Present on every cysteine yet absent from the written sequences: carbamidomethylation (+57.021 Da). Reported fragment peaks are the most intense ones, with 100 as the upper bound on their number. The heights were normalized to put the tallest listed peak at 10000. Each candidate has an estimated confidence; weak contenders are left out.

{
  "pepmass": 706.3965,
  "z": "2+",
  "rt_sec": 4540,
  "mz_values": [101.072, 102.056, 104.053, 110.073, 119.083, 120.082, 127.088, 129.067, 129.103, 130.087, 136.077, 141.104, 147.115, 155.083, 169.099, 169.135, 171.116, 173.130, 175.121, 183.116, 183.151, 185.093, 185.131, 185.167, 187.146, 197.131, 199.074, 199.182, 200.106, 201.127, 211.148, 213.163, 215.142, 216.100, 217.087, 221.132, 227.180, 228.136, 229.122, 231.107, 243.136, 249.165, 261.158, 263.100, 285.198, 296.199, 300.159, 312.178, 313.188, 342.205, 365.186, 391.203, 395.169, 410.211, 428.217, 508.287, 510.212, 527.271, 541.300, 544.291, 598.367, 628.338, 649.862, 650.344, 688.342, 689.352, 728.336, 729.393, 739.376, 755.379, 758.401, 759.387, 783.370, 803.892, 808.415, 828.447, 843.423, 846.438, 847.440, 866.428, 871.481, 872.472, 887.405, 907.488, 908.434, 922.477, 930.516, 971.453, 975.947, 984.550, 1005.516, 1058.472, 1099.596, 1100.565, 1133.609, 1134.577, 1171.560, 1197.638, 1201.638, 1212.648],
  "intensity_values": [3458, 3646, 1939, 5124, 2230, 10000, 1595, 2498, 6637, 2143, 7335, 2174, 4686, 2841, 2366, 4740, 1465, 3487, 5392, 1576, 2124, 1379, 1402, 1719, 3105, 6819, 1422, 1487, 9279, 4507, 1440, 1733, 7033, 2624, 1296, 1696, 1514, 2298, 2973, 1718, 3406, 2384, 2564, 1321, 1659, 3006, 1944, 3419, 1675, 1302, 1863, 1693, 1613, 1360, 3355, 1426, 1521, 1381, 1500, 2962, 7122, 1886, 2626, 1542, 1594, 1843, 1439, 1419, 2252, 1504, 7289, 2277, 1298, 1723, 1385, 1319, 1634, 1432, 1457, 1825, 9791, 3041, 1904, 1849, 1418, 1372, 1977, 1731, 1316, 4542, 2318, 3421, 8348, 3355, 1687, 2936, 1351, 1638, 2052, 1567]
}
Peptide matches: {"GAALDILCPSGPIK": "very strong"}
PTMs: only the fixed ones
Chemical formula: C62H106N16O19S
Theoretical neutral mass: 1410.7541 Da
Mass error: +17.2 ppm
Share of listed intensity explained: 30%
Backbone bonds with an ion: 8 of 13
Taxon: Homo sapiens
Termini: one end was not made by the enzyme
Marked peaks:
mz,ion
871.481,y8
200.106,b3
1099.596,y10
758.401,y7
598.367,y6
129.103,y1-H2O
147.115,y1
984.550,y9
101.072,a2
428.217,b5
1134.577,b12-H2O
129.067,b2
130.087,y1-NH3
300.159,internal ALD
313.188,b4
285.198,a4
1212.648,y11
541.300,b6
410.211,b5-H2O
342.205,internal LDI

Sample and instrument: Source organism: Homo sapiens. The sample: strain: HK-2; material: cells. Proteins were proteolysed with trypsin. Precursors were fragmented using HCD; instrument: Q Exactive.